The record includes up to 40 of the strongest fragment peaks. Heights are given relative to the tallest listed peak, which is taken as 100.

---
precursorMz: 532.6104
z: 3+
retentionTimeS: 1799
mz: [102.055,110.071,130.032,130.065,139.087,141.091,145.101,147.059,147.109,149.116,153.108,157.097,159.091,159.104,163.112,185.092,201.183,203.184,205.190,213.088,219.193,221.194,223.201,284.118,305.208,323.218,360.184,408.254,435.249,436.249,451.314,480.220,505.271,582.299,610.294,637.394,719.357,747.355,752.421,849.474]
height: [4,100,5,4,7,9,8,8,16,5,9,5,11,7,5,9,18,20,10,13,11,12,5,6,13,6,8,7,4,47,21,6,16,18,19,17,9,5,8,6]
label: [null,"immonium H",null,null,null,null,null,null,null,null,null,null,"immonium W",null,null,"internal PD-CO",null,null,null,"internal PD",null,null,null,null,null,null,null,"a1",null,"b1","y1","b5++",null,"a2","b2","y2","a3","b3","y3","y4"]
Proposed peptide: (+304.21)-MC(+71.04)HPDWK(+304.21) (confidence 0.90)
Mods: an iTRAQ 8-plex tag on the N-terminus, propionamide on C2 and an iTRAQ 8-plex tag on K7; Molecular formula: C57[13C]14H110N18[15N]2O17S2; Precursor error: -7.3 ppm; Bonds covered: 6 of 6; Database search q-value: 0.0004; Observed mass: 1594.809 Da

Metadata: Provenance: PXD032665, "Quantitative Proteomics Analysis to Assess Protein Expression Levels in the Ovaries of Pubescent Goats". The sample is from Capra hircus. Sample details: strain: Anhui white goat; material: ovary; itraq mix: prepubertal and pubertal ovaries. Proteins were digested with trypsin. Instrument of acquisition: Q Exactive HF.